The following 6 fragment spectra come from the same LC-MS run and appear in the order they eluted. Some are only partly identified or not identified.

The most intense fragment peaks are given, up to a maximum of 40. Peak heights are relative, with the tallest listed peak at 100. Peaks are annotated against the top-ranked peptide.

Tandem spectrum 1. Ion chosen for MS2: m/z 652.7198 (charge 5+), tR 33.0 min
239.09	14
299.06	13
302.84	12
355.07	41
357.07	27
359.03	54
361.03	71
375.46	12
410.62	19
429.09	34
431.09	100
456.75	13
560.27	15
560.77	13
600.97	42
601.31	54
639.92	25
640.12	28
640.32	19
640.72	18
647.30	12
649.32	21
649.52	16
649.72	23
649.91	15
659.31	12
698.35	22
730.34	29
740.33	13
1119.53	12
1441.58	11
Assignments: none
Leading candidate: unknown
Neutral mass: 3258.563 Da

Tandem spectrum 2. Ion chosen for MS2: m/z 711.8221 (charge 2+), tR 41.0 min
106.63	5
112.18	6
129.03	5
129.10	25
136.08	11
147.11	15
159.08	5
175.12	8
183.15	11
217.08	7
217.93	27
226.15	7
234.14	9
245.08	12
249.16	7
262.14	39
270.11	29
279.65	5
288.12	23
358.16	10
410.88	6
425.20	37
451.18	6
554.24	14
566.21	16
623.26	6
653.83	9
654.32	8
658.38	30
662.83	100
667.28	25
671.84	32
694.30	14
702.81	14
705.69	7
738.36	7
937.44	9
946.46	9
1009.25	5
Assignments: none
Leading candidate: unidentified
Neutral mass: 1421.630 Da

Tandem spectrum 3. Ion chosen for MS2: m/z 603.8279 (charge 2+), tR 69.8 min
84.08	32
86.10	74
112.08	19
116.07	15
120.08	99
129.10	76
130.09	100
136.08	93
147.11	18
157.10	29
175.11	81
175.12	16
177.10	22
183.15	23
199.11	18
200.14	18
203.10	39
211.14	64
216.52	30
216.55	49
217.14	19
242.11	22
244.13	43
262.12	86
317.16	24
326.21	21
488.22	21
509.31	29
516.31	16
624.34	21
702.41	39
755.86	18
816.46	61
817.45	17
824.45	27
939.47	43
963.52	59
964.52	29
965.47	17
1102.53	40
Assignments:
imm(L/I): 86.10
imm(F): 120.08
y1: 175.12
b3: 244.13
b5-NH3: 488.22
y4: 516.31
y6: 702.41
y7: 816.46
y8: 963.52
Leading candidate: SGVFNVSELVR (probable)
Modifications: none
Mass error: +0.7 ppm
Neutral mass: 1205.641 Da
Order not shown by the fragments: S1-V3, V6-S7, E8-V10

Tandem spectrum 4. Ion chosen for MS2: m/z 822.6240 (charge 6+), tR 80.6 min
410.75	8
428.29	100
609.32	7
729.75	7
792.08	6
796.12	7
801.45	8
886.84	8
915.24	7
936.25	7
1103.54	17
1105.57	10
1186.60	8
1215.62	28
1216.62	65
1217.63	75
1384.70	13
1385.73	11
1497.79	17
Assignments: none
Leading candidate: unknown
Neutral mass: 4929.700 Da

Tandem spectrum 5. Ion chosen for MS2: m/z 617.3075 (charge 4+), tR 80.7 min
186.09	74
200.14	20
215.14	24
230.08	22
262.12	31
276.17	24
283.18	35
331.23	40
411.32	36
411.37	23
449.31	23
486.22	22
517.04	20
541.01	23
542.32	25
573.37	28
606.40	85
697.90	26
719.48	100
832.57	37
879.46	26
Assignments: none
Leading candidate: unknown
Neutral mass: 2465.201 Da

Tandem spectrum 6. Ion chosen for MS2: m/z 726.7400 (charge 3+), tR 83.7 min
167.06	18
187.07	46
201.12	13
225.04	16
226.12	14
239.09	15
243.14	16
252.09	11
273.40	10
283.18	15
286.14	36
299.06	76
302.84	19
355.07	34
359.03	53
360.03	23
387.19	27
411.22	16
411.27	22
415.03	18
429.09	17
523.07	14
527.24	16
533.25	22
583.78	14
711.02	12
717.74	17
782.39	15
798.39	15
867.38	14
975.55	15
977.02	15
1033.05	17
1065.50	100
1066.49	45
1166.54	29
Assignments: none
Leading candidate: no peptide assigned
Neutral mass: 2177.198 Da

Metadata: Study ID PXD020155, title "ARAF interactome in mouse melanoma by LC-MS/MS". organism=Mus musculus. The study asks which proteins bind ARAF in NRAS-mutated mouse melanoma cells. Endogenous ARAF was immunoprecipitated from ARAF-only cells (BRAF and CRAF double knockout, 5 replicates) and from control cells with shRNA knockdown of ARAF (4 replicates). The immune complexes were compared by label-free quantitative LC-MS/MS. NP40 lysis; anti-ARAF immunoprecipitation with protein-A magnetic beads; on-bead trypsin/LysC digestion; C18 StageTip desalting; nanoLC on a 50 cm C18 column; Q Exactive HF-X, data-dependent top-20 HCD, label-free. Recorded for this sample: strain: NRAS-mutated mouse melanoma cells; material: cultured melanoma cells; medium: HAM F-12 with 10% fetal bovine serum; extract: anti-ARAF immunoprecipitation, on-bead tryptic digest. Peptides were generated by digestion with trypsin. Mass spectrometer Q Exactive HF-X, fragmentation HCD.